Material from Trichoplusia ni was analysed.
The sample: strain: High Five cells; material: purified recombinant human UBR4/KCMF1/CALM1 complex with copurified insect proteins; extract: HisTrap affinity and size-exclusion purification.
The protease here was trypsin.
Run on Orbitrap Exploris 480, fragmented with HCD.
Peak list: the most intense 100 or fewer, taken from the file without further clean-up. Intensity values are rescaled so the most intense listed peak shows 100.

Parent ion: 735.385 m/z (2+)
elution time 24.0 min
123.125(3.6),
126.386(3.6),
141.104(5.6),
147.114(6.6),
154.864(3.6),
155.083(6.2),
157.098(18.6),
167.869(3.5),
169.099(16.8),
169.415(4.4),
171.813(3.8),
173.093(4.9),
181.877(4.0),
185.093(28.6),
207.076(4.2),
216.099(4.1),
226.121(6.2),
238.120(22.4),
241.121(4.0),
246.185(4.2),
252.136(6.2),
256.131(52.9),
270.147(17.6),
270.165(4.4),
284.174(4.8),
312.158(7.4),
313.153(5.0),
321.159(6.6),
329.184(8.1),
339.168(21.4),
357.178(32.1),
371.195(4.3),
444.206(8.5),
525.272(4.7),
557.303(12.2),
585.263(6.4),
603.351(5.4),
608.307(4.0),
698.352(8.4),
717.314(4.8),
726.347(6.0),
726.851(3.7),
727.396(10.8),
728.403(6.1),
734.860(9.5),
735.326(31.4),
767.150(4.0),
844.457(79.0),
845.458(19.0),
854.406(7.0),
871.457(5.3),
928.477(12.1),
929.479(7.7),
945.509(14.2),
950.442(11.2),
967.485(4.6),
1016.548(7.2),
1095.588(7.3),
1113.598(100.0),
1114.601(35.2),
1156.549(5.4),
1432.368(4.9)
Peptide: SPATPATPGSSQQIK, firm
PTMs: none | Theoretical neutral mass: 1468.7522 Da | Cleavages seen: 8 of 14 | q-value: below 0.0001 | From protein: Host cell factor 1 (LOC113499867, A0A7E5W6G8) | Location: 495-509 | Organism: Trichoplusia ni | Observed mass: 1468.755 Da | Residues whose order the peaks leave open: S1-P2, P8-S10, S11-I14
Peak identities: 1113.598 -> y11, 844.457 -> y8, 256.131 -> b3, 1114.601 -> y11 isotope, 357.178 -> b4, 185.093 -> b2, 238.120 -> b3-H2O, 339.168 -> b4-H2O, 845.458 -> y8 isotope, 157.098 -> a2, 270.147 -> internal-PAT, 169.099 -> internal-PA, 945.509 -> y9, 557.303 -> y11(2+), 928.477 -> y9-NH3, 329.184 -> a4, 929.479 -> y9-NH3 isotope, 1095.588 -> y11-H2O, 1016.548 -> y10, 147.114 -> y1, 585.263 -> internal-PGSSQQ, 155.083 -> internal-PG, 252.136 -> internal-PAT-H2O, 141.104 -> internal-PA-CO, 603.351 -> y5, 173.093 -> internal-AT, 525.272 -> b6, 371.195 -> internal-TPAT, 216.099 -> internal-SQ, 608.307 -> b7-H2O